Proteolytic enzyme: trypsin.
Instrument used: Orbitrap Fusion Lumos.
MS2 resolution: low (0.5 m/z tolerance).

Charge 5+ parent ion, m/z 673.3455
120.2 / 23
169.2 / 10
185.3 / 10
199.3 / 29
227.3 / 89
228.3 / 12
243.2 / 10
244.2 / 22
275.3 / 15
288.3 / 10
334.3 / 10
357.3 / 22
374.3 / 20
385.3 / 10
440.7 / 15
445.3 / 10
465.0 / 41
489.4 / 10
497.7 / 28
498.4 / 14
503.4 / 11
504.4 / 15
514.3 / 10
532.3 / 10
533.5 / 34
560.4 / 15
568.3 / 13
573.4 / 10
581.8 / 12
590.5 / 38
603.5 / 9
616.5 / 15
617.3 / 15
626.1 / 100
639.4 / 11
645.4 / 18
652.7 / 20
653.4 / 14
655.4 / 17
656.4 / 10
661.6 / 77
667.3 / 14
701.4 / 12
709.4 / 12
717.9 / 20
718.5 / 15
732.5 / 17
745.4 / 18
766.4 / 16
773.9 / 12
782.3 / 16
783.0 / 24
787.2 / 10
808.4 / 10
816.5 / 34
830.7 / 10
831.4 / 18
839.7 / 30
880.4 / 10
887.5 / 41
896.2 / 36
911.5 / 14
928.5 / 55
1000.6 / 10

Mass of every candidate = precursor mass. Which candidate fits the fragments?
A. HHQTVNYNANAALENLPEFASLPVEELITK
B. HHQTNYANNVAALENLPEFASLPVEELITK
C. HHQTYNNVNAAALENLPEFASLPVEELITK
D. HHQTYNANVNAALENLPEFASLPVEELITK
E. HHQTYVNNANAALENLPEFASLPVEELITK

HHQTYVNNANAALENLPEFASLPVEELITK, option E.

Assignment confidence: highly likely, 90%
Competing matches: HHQTYVNNANAALESLPEFANLPVEELITK	less likely, 5%
Fragment annotation for the leading candidate: 120.2 Imm-F, 275.3 b2, 334.3 b5²⁺, 440.7 b7²⁺, 465.0 y8²⁺, 497.7 b8²⁺, 504.4 b4, 533.5 b9²⁺, 590.5 b10²⁺, 603.5 y5, 626.1 b11²⁺, 661.6 b12²⁺, 667.3 b5, 717.9 b13²⁺, 732.5 y6, 766.4 b6, 782.3 b14²⁺, 831.4 y7, 839.7 b15²⁺, 880.4 b7, 896.2 b16²⁺, 911.5 y8-NH3, 928.5 y8